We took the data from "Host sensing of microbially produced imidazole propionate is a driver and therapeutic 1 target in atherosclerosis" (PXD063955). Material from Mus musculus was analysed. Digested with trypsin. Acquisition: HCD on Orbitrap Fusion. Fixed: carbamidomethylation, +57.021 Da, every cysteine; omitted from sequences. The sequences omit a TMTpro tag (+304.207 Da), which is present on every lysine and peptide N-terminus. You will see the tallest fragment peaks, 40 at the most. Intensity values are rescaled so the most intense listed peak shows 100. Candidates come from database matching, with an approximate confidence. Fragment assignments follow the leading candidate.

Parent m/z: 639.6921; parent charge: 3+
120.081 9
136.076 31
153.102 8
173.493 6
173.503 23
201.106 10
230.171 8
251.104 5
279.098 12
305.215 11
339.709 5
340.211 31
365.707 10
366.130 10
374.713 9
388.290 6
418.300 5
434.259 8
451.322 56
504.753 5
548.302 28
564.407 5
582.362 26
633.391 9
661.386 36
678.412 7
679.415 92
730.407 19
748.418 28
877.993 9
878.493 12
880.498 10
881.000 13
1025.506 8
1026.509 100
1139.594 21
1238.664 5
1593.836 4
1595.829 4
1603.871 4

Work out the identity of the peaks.
imm. Y	136.076
internal SY	251.104
internal YD	279.098
cleaved tag	305.215
y3^2	340.211
internal SYD	366.130
b1	434.259
y1	451.322
b2	548.302
y2	582.362
a3	633.391
b3	661.386
y3	679.415
b4-18	730.407
b4	748.418
b6	1026.509
b7	1139.594
b8	1238.664

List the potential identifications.
ENLSYDLVPMK
Assignment confidence: 99%
Other contenders: -

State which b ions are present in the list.
b1, b2, b3, b4, b6, b7 and b8.

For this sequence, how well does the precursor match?
theoretical_mz=639.6931; error=-1.5 ppm.

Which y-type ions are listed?
y1, y2 and y3.

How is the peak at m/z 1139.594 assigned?
m/z 1139.594 is labelled b7, which refers to the first 7 residues (ENLSYDL), charge 1+.